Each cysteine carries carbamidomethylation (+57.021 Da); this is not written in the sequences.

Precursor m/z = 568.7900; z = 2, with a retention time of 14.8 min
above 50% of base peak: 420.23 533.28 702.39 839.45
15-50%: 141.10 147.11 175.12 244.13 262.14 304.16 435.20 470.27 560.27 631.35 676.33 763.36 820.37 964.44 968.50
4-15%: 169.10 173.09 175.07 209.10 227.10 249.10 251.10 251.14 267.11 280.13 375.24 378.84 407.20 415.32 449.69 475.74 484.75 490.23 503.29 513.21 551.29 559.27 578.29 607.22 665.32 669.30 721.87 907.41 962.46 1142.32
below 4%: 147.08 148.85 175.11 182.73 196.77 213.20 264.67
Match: APQ(+0.98)HAQQSIR
ID confidence: 0.90
Modified residues: deamidation on Q3; Monoisotopic mass: 1135.5734 Da; Error: -7.0 ppm; Backbone bonds with an ion: 8 of 9; Protein: Cyclin-A2 (CCNA2, P20248); Residues: 401-410; Protein's organism: Homo sapiens; Precursor neutral mass: 1135.565 Da; Residues the ladder does not order: S8-I9
Ions assigned: y1 at 175.12; y3 at 375.24; y4 at 503.29; y5 at 631.35; y6 at 702.39; y7 at 839.45; y7++ at 420.23; y8 at 968.50; y8++ at 484.75; y9++ at 533.28; b2 at 169.10; b4 at 435.20; y8-H2O++ at 475.74; b3-H2O at 280.13; a2 at 141.10; a4 at 407.20; internal HA at 209.10; internal PQ(+0.98) at 227.10; internal Q(+0.98)H at 267.11

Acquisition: Sample origin: Homo sapiens. Virotrap traps protein complexes inside HIV-1 GAG-based virus-like particles released from HEK293T cells, avoiding cell lysis. Particles were purified and analysed by LC-MS/MS for several GAG-bait fusions (A20 with and without TNF, FADD, MYD88, NEMO, RNF41, TANK) against 19 unrelated control experiments. Small-molecule targets were also trapped using a GAG-eDHFR bait with methotrexate-linked simvastatin, tamoxifen or reversine versus DMSO. Recorded for this sample: strain: HEK293T; material: virus-like particles. Proteolysis was carried out with trypsin. Fragmentation: HCD.